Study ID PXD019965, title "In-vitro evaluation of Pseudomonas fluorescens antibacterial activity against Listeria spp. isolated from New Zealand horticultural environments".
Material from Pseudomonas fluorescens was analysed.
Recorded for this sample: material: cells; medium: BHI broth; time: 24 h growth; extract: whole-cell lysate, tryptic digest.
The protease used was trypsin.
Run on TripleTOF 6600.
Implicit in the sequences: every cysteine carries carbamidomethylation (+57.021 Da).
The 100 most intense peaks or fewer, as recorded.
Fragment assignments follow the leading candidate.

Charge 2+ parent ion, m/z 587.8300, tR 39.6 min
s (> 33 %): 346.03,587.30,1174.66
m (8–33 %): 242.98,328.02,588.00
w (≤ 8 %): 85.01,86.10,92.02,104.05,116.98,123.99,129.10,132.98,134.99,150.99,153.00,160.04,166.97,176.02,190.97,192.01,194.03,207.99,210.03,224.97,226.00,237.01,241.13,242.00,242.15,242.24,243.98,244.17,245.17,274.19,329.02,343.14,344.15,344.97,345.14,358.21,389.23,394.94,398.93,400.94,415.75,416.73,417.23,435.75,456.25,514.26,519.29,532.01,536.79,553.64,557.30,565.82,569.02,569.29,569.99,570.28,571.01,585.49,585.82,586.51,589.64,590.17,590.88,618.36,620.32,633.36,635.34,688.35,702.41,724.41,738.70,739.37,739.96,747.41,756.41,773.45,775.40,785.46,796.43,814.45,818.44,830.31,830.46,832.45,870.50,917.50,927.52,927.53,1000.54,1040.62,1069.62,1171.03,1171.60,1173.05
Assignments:
* 519.29 = y5+
* 618.36 = y6+
* 747.41 = y7+
* 818.44 = y8+
* 917.50 = y9+
* 557.30 = b5+
* 1000.54 = b10+
* 241.13 = b2-NH3+
* 1174.66 = precursor+
* 86.10 = L/I immonium
Candidates:
#1 TRVAEVSSLGR, possible, 60%
Observed mass: 1173.645 Da